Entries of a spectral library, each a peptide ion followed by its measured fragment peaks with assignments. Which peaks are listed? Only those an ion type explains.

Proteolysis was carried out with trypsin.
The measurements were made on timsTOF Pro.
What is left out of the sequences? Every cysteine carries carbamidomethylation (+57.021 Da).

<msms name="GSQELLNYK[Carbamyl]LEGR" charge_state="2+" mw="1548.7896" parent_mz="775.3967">
<peak_mz>361.179 384.145 402.154 474.261 487.248 497.232 515.239 600.325 610.316 628.326 645.358 725.341 766.885 791.393 808.420 922.463 1018.522 1035.547 1148.628 1277.678</peak_mz>
<I>187 101 431 453 218 79 468 155 178 500 480 176 122 169 271 1000 196 432 98 114</I>
<label>"y(3)" "b(4)-H2O" "b(4)" "y(4)" "a(5)" "b(5)-H2O" "b(5)" "a(6)" "b(6)-H2O" "b(6)" "y(5)" "b(7)-NH3" "precursor-NH3++" "y(6)-NH3" "y(6)" "y(7)" "y(8)-NH3" "y(8)" "y(9)" "y(10)"</label>
</msms>
Conf.: probable, 90%